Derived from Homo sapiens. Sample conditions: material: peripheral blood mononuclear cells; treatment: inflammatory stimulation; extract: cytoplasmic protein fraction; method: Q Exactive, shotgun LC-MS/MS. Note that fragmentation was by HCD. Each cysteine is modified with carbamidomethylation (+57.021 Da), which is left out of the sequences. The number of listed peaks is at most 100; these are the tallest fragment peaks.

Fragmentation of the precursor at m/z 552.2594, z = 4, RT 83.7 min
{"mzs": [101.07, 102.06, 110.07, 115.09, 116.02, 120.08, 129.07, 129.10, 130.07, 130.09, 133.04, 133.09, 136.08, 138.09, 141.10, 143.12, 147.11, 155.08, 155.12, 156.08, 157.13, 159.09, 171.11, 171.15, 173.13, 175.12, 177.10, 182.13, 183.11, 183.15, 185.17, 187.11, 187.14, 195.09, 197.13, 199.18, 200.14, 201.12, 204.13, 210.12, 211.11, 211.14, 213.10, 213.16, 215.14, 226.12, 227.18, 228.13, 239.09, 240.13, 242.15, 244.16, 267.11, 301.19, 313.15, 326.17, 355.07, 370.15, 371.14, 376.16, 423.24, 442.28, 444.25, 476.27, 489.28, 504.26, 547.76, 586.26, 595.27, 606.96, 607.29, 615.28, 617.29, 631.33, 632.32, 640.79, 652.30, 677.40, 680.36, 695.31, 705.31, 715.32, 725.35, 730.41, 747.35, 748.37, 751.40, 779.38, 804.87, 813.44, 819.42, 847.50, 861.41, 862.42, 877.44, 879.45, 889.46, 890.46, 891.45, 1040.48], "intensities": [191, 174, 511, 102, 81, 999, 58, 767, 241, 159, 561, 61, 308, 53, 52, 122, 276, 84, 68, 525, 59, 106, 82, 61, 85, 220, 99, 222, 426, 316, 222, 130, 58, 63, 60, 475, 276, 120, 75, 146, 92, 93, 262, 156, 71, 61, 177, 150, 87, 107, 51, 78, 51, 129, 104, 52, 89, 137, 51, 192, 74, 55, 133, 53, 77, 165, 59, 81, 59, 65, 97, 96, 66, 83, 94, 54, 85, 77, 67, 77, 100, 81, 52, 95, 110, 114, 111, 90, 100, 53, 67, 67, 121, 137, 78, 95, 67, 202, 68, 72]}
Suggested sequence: QVCPLDNREWEFQKYGH
Match confidence: confident, 99%
Modifications: only the fixed ones
Molecular formula: C98H140N28O29S
Theoretical neutral mass: 2205.0062 Da
Precursor mass error: +1.1 ppm
Intensity explained: 42%
Bonds covered: 12 of 16
Protein: E3 ubiquitin-protein ligase RBX1 (RBX1, P62877)
Location: 92-108
Organism: Homo sapiens
Neutral mass: 2205.008 Da
Explained peaks: 101.07: a1 | 102.06: immonium E | 110.07: immonium H | 120.08: immonium F | 133.04: immonium C(cam) | 136.08: immonium Y | 156.08: y1 | 159.09: immonium W | 195.09: y2-H2O | 200.14: a2 | 210.12: b2-H2O | 211.11: b2-NH3 | 213.10: y2 | 228.13: b2 | 326.17: PLD internal | 370.15: b3-H2O | 371.14: b3-NH3 | 376.16: y3 | 504.26: y4 | 547.76: y8 2+ | 606.96: y14 3+ | 607.29: y14 3+ isotope | 615.28: y5-NH3 | 632.32: y5 | 640.79: b10-H2O 2+ | 695.31: b6-H2O | 705.31: b11-H2O 2+ | 747.35: y11 2+ | 779.38: y6 | 804.87: y12 2+ | 861.41: y13 2+